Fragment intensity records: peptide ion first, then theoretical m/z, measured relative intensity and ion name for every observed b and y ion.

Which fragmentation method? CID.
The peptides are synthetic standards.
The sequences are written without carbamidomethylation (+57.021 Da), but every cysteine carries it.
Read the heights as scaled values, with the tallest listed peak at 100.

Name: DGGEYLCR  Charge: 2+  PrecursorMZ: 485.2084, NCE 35
<p m="173.056" h="4"/> <b2>|<p m="175.119" h="7"/> <y1>|<p m="230.077" h="11"/> <b3>|<p m="306.152" h="2"/> <y4²⁺>|<p m="335.150" h="35"/> <y2>|<p m="359.120" h="40"/> <b4>
<p m="370.673" h="1"/> <y5²⁺>|<p m="399.184" h="9"/> <y6²⁺>|<p m="427.695" h="3"/> <y7²⁺>|<p m="448.234" h="65"/> <y3>|<p m="522.183" h="26"/> <b5>|<p m="611.297" h="100"/> <y4>
<p m="635.267" h="14"/> <b6>|<p m="740.340" h="10"/> <y5>|<p m="795.298" h="7"/> <b7>|<p m="797.361" h="9"/> <y6>

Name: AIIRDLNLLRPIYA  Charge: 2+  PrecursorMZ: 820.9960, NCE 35
<p m="253.118" h="7"/> <y2>|<p m="366.202" h="2"/> <y3>|<p m="423.266" h="1"/> <y7²⁺>|<p m="454.314" h="13"/> <b4>|<p m="455.279" h="3"/> <b8²⁺>|<p m="463.255" h="11"/> <y4>
<p m="480.287" h="4"/> <y8²⁺>|<p m="511.821" h="1"/> <b9²⁺>|<p m="536.829" h="2"/> <y9²⁺>|<p m="569.341" h="47"/> <b5>|<p m="589.872" h="71"/> <b10²⁺>|<p m="594.343" h="4"/> <y10²⁺>
<p m="619.356" h="24"/> <y5>|<p m="638.398" h="4"/> <b11²⁺>|<p m="672.393" h="6"/> <y11²⁺>|<p m="682.425" h="12"/> <b6>|<p m="694.940" h="12"/> <b12²⁺>|<p m="728.935" h="12"/> <y12²⁺>
<p m="732.440" h="25"/> <y6>|<p m="776.472" h="40"/> <b13²⁺>|<p m="785.477" h="100"/> <y13²⁺>|<p m="796.468" h="20"/> <b7>|<p m="845.524" h="15"/> <y7>|<p m="909.552" h="17"/> <b8>
<p m="959.567" h="19"/> <y8>|<p m="1022.636" h="29"/> <b9>|<p m="1072.651" h="61"/> <y9>|<p m="1178.737" h="3"/> <b10>|<p m="1187.678" h="32"/> <y10>|<p m="1343.779" h="2"/> <y11>

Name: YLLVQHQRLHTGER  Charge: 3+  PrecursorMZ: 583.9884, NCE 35
<p m="277.155" h="10"/> <b2>|<p m="390.239" h="5"/> <b3>|<p m="434.741" h="3"/> <y7²⁺>|<p m="462.231" h="4"/> <y4>|<p m="489.307" h="2"/> <b4>|<p m="498.770" h="9"/> <y8²⁺>
<p m="519.796" h="4"/> <b8²⁺>|<p m="567.300" h="17"/> <y9²⁺>|<p m="599.290" h="2"/> <y5>|<p m="631.329" h="31"/> <y10²⁺>|<p m="644.867" h="3"/> <b10²⁺>|<p m="680.863" h="22"/> <y11²⁺>
<p m="712.374" h="1"/> <y6>|<p m="737.405" h="100"/> <y12²⁺>|<p m="754.425" h="2"/> <b6>|<p m="788.423" h="5"/> <b13²⁺>|<p m="793.947" h="4"/> <y13²⁺>

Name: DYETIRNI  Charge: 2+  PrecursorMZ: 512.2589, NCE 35
<p m="246.145" h="19"/> <y2>|<p m="279.098" h="62"/> <b2>|<p m="373.214" h="4"/> <y6²⁺>|<p m="389.690" h="5"/> <b6²⁺>|<p m="402.246" h="79"/> <y3>|<p m="408.140" h="40"/> <b3>
<p m="446.712" h="29"/> <b7²⁺>|<p m="454.745" h="6"/> <y7²⁺>|<p m="616.378" h="100"/> <y5>|<p m="622.272" h="17"/> <b5>|<p m="745.420" h="100"/> <y6>|<p m="778.373" h="51"/> <b6>
<p m="892.416" h="23"/> <b7>

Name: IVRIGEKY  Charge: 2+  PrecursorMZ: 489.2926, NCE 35
<p m="182.081" h="13"/> <y1>|<p m="213.160" h="8"/> <b2>|<p m="310.176" h="13"/> <y2>|<p m="369.261" h="21"/> <b3>|<p m="383.216" h="3"/> <y6²⁺>|<p m="398.756" h="37"/> <b7²⁺>
<p m="432.751" h="9"/> <y7²⁺>|<p m="439.219" h="2"/> <y3>|<p m="482.345" h="5"/> <b4>|<p m="496.240" h="2"/> <y4>|<p m="539.366" h="11"/> <b5>|<p m="609.324" h="9"/> <y5>
<p m="668.409" h="100"/> <b6>|<p m="765.425" h="20"/> <y6>|<p m="796.504" h="39"/> <b7>|<p m="864.494" h="5"/> <y7>

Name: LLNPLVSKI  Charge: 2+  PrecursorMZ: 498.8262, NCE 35
<p m="227.175" h="36"/> <b2>|<p m="260.197" h="5"/> <y2>|<p m="328.721" h="8"/> <y6²⁺>|<p m="341.218" h="31"/> <b3>|<p m="347.229" h="15"/> <y3>|<p m="385.742" h="29"/> <y7²⁺>
<p m="433.279" h="11"/> <b8²⁺>|<p m="438.271" h="1"/> <b4>|<p m="442.284" h="9"/> <y8²⁺>|<p m="446.297" h="7"/> <y4>|<p m="551.355" h="10"/> <b5>|<p m="559.381" h="2"/> <y5>
<p m="650.424" h="22"/> <b6>|<p m="656.434" h="75"/> <y6>|<p m="737.456" h="7"/> <b7>|<p m="770.477" h="100"/> <y7>|<p m="865.551" h="9"/> <b8>|<p m="883.561" h="9"/> <y8>

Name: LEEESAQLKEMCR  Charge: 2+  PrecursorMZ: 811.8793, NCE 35
<p m="243.134" h="3"/> <b2>|<p m="335.150" h="8"/> <y2>|<p m="372.177" h="11"/> <b3>|<p m="418.710" h="3"/> <y6²⁺>|<p m="466.190" h="39"/> <y3>|<p m="482.739" h="19"/> <y7²⁺>
<p m="501.219" h="11"/> <b4>|<p m="514.767" h="3"/> <b9²⁺>|<p m="518.257" h="10"/> <y8²⁺>|<p m="561.773" h="21"/> <y9²⁺>|<p m="579.288" h="2"/> <b10²⁺>|<p m="595.233" h="81"/> <y4>
<p m="626.295" h="39"/> <y10²⁺>|<p m="644.808" h="3"/> <b11²⁺>|<p m="659.288" h="10"/> <b6>|<p m="690.816" h="100"/> <y11²⁺>|<p m="723.328" h="73"/> <y5>|<p m="724.823" h="18"/> <b12²⁺>
<p m="755.337" h="31"/> <y12²⁺>|<p m="787.347" h="11"/> <b7>|<p m="836.412" h="61"/> <y6>|<p m="900.431" h="21"/> <b8>|<p m="964.470" h="56"/> <y7>|<p m="1028.526" h="5"/> <b9>
<p m="1035.507" h="47"/> <y8>|<p m="1122.539" h="47"/> <y9>|<p m="1157.568" h="19"/> <b10>|<p m="1251.582" h="13"/> <y10>|<p m="1288.609" h="8"/> <b11>|<p m="1380.625" h="16"/> <y11>
<p m="1448.640" h="6"/> <b12>

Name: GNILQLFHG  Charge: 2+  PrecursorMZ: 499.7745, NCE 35
<p m="172.072" h="17"/> <b2>|<p m="213.098" h="15"/> <y2>|<p m="285.156" h="37"/> <b3>|<p m="301.158" h="2"/> <y5²⁺>|<p m="357.700" h="2"/> <y6²⁺>|<p m="360.167" h="24"/> <y3>
<p m="398.240" h="35"/> <b4>|<p m="414.242" h="18"/> <y7²⁺>|<p m="462.259" h="33"/> <b8²⁺>|<p m="471.264" h="17"/> <y8²⁺>|<p m="473.251" h="56"/> <y4>|<p m="526.298" h="16"/> <b5>
<p m="601.309" h="67"/> <y5>|<p m="639.382" h="20"/> <b6>|<p m="714.393" h="100"/> <y6>|<p m="786.451" h="16"/> <b7>|<p m="827.477" h="17"/> <y7>

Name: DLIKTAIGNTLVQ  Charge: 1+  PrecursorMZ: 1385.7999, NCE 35
<p m="470.297" h="2"/> <b4>|<p m="571.345" h="6"/> <b5>|<p m="642.382" h="10"/> <b6>|<p m="744.425" h="7"/> <y7>|<p m="755.466" h="34"/> <b7>|<p m="812.488" h="17"/> <b8>
<p m="815.462" h="4"/> <y8>|<p m="916.510" h="6"/> <y9>|<p m="926.531" h="14"/> <b9>|<p m="1027.578" h="32"/> <b10>|<p m="1044.605" h="18"/> <y10>|<p m="1140.662" h="35"/> <b11>
<p m="1157.689" h="10"/> <y11>|<p m="1239.731" h="100"/> <b12>|<p m="1270.773" h="23"/> <y12>